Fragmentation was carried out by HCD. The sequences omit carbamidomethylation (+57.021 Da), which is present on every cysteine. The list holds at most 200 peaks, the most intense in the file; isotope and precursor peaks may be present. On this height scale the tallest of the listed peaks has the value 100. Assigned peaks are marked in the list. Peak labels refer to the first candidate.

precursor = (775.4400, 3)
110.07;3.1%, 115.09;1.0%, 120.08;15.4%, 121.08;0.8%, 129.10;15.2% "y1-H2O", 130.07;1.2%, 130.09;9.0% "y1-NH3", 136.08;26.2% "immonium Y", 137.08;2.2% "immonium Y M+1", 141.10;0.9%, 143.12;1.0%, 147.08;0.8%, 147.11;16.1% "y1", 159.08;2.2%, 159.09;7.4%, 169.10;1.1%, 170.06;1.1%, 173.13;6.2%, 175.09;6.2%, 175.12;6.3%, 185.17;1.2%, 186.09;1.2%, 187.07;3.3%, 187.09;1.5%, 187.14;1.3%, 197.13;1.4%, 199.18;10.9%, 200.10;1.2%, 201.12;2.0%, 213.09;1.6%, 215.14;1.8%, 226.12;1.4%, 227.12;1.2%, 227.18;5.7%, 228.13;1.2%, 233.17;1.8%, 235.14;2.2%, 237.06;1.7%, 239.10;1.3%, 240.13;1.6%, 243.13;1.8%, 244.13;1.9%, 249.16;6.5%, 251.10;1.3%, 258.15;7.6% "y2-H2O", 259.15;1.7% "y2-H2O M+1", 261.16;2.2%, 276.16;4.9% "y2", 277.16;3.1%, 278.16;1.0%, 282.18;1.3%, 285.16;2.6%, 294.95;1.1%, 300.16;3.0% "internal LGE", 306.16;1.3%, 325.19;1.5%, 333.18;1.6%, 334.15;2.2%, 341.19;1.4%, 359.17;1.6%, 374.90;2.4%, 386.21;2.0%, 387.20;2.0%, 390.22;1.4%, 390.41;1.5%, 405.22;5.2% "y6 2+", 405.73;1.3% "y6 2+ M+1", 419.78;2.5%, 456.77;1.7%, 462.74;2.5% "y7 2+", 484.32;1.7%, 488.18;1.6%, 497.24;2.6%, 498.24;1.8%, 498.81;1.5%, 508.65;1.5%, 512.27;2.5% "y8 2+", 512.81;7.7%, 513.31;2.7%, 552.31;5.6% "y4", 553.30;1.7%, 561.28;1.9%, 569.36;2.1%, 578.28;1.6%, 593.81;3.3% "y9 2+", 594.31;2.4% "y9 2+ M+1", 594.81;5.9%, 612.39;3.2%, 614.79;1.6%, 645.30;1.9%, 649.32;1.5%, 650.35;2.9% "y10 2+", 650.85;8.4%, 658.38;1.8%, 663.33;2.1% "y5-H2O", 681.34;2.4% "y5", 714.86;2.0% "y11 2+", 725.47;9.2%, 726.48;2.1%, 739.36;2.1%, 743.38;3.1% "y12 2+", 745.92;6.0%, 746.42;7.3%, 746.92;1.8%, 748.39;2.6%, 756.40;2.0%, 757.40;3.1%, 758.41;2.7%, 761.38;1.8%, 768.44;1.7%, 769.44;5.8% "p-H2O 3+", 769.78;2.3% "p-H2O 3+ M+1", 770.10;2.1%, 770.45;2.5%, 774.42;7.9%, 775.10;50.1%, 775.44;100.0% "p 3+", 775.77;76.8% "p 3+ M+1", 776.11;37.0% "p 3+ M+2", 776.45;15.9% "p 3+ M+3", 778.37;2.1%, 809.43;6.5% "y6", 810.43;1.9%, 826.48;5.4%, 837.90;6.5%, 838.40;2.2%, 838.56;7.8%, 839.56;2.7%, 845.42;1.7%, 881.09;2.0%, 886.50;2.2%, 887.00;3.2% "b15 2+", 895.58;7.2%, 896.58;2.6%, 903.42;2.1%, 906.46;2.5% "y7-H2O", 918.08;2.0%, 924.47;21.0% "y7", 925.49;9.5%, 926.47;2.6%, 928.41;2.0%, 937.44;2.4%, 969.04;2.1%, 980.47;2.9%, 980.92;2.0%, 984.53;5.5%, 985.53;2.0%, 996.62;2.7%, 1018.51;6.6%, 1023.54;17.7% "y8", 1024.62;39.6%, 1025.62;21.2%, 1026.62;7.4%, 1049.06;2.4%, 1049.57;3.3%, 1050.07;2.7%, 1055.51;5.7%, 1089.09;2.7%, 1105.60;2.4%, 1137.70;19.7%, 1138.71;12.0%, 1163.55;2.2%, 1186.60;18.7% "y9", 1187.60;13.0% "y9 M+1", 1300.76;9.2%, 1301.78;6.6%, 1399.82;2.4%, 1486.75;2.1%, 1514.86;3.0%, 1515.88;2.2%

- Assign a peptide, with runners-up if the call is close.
  * KTVRQLLGELYVDKEYLEK - fairly confident, 90%

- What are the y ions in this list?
  y1, y2, y4, y5, y6, y7, y8, y9, y10, y11 and y12.